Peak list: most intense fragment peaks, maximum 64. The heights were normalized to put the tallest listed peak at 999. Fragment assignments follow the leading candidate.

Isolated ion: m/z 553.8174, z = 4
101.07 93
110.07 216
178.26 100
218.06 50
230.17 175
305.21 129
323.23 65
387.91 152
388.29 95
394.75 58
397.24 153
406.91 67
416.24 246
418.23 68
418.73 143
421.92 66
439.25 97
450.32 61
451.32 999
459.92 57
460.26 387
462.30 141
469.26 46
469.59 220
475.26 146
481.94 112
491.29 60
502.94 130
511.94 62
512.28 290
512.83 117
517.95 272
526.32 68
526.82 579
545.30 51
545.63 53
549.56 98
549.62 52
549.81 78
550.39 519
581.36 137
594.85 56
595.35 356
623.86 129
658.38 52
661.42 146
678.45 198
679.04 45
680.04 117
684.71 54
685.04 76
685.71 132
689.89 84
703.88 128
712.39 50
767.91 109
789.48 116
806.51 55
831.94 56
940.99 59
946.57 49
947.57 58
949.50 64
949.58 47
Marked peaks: y1+ 451.32, y2+ 550.39, y3+ 678.45, y4+ 806.51, b1+ 491.29, b2++ 462.30, b3++ 526.82, b4++ 595.35, b4+++ 397.24, b5++ 623.86, b5+++ 416.24, b6++ 703.88, b6+++ 469.59, b7++ 767.91, b8++ 831.94, y3-NH3+ 661.42, y4-NH3+ 789.48, y5-NH3+ 949.50, y5-NH3++ 475.26, precursor-NH3++++ 549.56, int. GC(+57.02) 218.06, imm Q 101.07, imm H 110.07, cleaved tag 305.21, precursor-NH3++++ isotope 549.81
Peptide call: (+304.21)-WK(+304.21)EHGC(+57.02)QQVK(+304.21) (confidence 99%)
Chemical formula: C80[13C]21H161N21[15N]6O25S; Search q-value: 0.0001; Protein: Protein-glutamine gamma-glutamyltransferase 2 (Tgm2, P21981); Residues: 264-273; Species: Mus musculus; Order taken from the database: none

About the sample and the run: Sampled organism(s): Mus musculus. Sample details: material: heart. For digestion, trypsin was used. Spectra were acquired by HCD fragmentation; the instrument was Orbitrap Fusion Lumos.